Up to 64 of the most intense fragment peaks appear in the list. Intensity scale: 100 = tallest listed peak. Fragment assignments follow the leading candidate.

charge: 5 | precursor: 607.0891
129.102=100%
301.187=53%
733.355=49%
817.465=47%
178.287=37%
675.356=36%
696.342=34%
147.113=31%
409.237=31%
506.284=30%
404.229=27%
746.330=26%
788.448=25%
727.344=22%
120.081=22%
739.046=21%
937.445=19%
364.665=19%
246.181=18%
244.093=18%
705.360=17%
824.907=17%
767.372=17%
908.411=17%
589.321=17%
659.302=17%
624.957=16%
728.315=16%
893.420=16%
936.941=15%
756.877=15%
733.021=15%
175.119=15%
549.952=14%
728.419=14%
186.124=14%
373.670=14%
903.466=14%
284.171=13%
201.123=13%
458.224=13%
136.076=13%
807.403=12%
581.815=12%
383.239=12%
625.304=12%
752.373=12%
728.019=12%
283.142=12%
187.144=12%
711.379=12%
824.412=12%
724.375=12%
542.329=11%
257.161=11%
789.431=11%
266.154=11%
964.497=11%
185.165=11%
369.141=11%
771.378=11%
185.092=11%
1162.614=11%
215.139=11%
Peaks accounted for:
* 147.11 = y1
* 284.17 = y2
* 383.24 = y3
* 767.37 = y13^2
* 893.42 = y15^2
* 936.94 = y16^2
* 624.96 = y16^3
* 696.34 = y18^3
* 458.22 = b4
* 659.30 = b6
* 746.33 = b7
* 373.67 = b7^2
* 129.10 = y1-H2O
* 728.32 = b7-H2O
* 364.67 = b7-H2O^2
* 301.19 = a3
* 120.08 = immonium F
* 937.45 = y16^2 M+1
Best hit: KAEESNSAQTLSHDGGFFNRLEDDVHK, 0.90
Modifications: none
Molecular formula: C128H195N39O47
Monoisotopic mass: 3030.4068 Da
Mass error: +0.8 ppm
Matched intensity: 36%
Backbone bonds with an ion: 10 of 26
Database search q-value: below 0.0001
Protein match: G kinase-anchoring protein 1 (Gkap1, Q9JMB0)
Precursor neutral mass: 3030.409 Da
Residues the ladder does not order: K1-E4, S5-N6, A8-Q9, T10-L11, H13-D14, G15-D24

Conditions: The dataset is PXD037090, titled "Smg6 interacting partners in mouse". Taxon: Mus musculus. The sample: material: chromatoid body from testis; genotype: control (Smg6 floxed, Ngn3-Cre negative); extract: DDX4 immunoprecipitation (chromatoid body isolation). Protease used: trypsin. Fragmentation: HCD; instrument: LTQ Orbitrap Elite.